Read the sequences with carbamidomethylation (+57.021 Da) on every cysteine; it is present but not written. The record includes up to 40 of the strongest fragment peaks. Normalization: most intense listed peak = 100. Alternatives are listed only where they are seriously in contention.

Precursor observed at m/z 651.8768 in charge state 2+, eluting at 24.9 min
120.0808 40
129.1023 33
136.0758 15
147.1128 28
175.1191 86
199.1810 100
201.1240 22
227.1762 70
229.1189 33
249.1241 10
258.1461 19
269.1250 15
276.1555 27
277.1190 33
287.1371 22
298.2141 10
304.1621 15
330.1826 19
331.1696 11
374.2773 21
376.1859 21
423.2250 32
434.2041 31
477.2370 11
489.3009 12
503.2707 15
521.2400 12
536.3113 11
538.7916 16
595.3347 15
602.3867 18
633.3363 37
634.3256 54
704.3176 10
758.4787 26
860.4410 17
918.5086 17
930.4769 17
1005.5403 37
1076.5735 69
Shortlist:
  ILASCGVLDKVK (99%)
Mods: only the fixed ones; Mass error: +1.0 ppm; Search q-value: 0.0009; Source protein: Alcohol dehydrogenase, iron-dependent (HMPREF0397_0443, D5RB58); Organism: Fusobacterium nucleatum; Observed mass: 1301.739 Da
Assignments:
120.0808 40 none
129.1023 33 y1-H2O
136.0758 15 none
147.1128 28 y1
175.1191 86 none
199.1810 100 a2
201.1240 22 int LD-CO
227.1762 70 b2
229.1189 33 int LD
249.1241 10 none
258.1461 19 none
269.1250 15 none
276.1555 27 none
277.1190 33 none
287.1371 22 none
298.2141 10 b3
304.1621 15 none
330.1826 19 none
331.1696 11 none
374.2773 21 y3
376.1859 21 none
423.2250 32 none
434.2041 31 none
477.2370 11 none
489.3009 12 y4
503.2707 15 y9^2
521.2400 12 none
536.3113 11 none
538.7916 16 y10^2
595.3347 15 y11^2
602.3867 18 y5
633.3363 37 none
634.3256 54 none
704.3176 10 none
758.4787 26 y7
860.4410 17 none
918.5086 17 y8
930.4769 17 none
1005.5403 37 y9
1076.5735 69 y10

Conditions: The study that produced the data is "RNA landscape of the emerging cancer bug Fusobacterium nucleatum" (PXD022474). The sample was taken from Fusobacterium nucleatum subsp. nucleatum ATCC 23726. Conditions of this sample: strain: ATCC 23726. Digestion protease: trypsin. Peptides were fragmented with HCD and the spectra were recorded on Orbitrap Fusion.